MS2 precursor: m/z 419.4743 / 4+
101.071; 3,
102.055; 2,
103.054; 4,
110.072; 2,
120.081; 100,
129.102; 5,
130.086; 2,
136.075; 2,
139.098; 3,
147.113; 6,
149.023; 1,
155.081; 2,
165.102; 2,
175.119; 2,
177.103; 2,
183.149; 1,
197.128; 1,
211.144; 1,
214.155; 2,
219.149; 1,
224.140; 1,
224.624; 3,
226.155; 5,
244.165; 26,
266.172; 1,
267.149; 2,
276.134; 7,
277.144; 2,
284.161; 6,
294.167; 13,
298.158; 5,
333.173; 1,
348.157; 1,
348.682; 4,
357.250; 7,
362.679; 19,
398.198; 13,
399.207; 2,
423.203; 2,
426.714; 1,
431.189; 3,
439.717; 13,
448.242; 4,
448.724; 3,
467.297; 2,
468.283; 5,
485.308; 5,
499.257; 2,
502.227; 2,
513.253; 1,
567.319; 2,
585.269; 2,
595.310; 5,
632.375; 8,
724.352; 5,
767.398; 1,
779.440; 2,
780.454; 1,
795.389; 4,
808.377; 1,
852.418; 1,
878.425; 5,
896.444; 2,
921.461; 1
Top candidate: RHPGFEATFFQLPK
Conf.: 99%
Modified residues: none
Precursor mass error: +0.2 ppm
Intensity explained: 86%
Bond coverage: 11 of 13
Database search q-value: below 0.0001
Species: Mus musculus
Measured neutral mass: 1673.868 Da
Ions assigned: 101.071 -> immonium Q, 102.055 -> immonium E, 110.072 -> immonium H, 120.081 -> immonium F, 129.102 -> y1-H2O, 130.086 -> y1-NH3, 147.113 -> y1, 155.081 -> int PG, 183.149 -> int LP-CO, 211.144 -> int LP, 224.624 -> b4++, 226.155 -> y2-H2O, 244.165 -> y2, 266.172 -> a2, 276.134 -> int FQ, 294.167 -> b2, 298.158 -> b5++, 348.157 -> int FEA, 357.250 -> y3, 362.679 -> b6++, 398.198 -> b7++, 423.203 -> int FFQ, 431.189 -> int PGFE, 439.717 -> b8-H2O++, 448.242 -> b4, 448.724 -> b8++, 467.297 -> y4-H2O, 468.283 -> y4-NH3, 485.308 -> y4, 502.227 -> int PGFEA, 513.253 -> b9-H2O++, 595.310 -> b5, 632.375 -> y5, 724.352 -> b6, 767.398 -> a7, 779.440 -> y6, 795.389 -> b7, 878.425 -> b8-H2O, 896.444 -> b8

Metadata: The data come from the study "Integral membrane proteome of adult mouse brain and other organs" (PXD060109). Sample organism: Mus musculus. Recorded for this sample: genotype: wild type; material: intestine; extract: integral membrane fraction (carbonate-extracted); time: adult. Cleavage enzyme: trypsin.